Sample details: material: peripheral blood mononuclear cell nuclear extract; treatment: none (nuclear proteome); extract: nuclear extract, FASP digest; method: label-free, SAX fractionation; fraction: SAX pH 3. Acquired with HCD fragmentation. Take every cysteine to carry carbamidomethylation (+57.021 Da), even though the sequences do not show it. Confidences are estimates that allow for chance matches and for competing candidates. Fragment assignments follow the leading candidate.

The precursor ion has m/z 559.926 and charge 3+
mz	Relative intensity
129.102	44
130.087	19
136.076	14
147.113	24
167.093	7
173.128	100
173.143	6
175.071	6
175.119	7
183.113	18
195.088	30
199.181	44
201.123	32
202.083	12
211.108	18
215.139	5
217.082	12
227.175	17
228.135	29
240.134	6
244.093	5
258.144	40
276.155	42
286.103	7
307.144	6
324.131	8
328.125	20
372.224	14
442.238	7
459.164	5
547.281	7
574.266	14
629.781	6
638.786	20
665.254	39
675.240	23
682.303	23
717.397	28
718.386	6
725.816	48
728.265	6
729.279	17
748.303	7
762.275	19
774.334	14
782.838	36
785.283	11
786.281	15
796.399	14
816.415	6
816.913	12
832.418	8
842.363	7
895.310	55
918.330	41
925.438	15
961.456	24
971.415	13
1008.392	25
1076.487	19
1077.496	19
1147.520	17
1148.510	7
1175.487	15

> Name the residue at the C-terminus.
The residue is lysine (K).

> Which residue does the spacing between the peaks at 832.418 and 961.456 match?
The observed gap, 129.038, agrees with the residue mass of glutamate (E), 129.043.

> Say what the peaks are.
147.11 (y1), 276.16 (y2), 547.28 (y4), 717.40 (y6), 832.42 (y7), 961.46 (y8), 1076.49 (y9), 1147.52 (y10), 574.27 (y10^2), 638.79 (y11^2), 682.30 (y12^2), 725.82 (y13^2), 782.84 (y14^2), 228.14 (b2), 129.10 (y1-H2O), 130.09 (y1-NH3), 258.14 (y2-H2O), 629.78 (y11-H2O^2), 774.33 (y14-NH3^2), 211.11 (b2-NH3), 442.24 (int. DGIR), 1077.50 (y9 13C)

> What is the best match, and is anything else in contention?
INSSEADEDGIRDEK
Posterior probability: 0.99